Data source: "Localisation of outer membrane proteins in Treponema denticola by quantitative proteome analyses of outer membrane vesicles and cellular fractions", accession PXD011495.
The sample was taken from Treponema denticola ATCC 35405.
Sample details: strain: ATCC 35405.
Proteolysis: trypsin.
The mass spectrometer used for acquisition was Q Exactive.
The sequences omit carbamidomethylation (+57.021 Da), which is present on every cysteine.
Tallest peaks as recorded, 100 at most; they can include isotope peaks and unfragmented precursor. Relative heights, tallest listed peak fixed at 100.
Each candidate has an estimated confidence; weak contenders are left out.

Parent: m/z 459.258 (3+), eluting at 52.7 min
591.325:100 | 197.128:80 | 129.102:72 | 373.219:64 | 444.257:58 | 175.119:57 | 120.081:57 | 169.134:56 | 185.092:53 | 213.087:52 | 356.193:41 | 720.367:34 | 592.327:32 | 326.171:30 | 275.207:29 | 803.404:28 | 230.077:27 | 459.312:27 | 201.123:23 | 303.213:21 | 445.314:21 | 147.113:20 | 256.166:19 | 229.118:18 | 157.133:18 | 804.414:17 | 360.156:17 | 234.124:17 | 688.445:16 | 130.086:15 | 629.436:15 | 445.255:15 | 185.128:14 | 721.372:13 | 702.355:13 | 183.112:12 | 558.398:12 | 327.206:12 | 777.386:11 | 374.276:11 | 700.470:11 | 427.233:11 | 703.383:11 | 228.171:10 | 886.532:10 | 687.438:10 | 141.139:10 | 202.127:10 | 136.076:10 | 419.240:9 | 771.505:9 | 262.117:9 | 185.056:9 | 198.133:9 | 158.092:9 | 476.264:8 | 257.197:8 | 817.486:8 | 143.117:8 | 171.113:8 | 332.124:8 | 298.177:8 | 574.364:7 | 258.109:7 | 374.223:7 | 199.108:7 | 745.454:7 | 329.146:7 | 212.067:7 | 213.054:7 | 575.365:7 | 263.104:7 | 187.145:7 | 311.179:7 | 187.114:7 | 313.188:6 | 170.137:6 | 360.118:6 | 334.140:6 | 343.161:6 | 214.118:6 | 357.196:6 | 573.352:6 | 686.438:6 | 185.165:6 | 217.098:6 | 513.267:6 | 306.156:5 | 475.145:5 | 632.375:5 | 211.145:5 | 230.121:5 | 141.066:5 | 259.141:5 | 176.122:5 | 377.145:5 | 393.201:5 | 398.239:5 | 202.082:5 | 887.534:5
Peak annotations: 147.113 is y1 +K; 275.207 is y2 +K; 374.276 is y3 +V; 445.314 is y4 +A; 558.398 is y5 +L; 629.436 is y6 +A; 700.470 is y7 +A; 771.505 is y8 +A; 886.532 is y9 +D; 229.118 is b2 +ID; 343.161 is b3 +N; 129.102 is y1-H2O; 130.086 is y1-NH3; 257.197 is y2-H2O; 201.123 is a2; 120.081 is F immonium; 230.121 is b2 iso1; 887.534 is y9 iso1
ID: IDNFDAAALAVKK (99%)
Modified residues: none
Chemical formula: C62H102N16O19
Matched intensity: 21%
Bonds covered: 11 of 12
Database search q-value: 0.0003
Protein: Lipoprotein (TDE_0325, Q73QW8)
Position in protein: 170-182
Observed mass: 1374.752 Da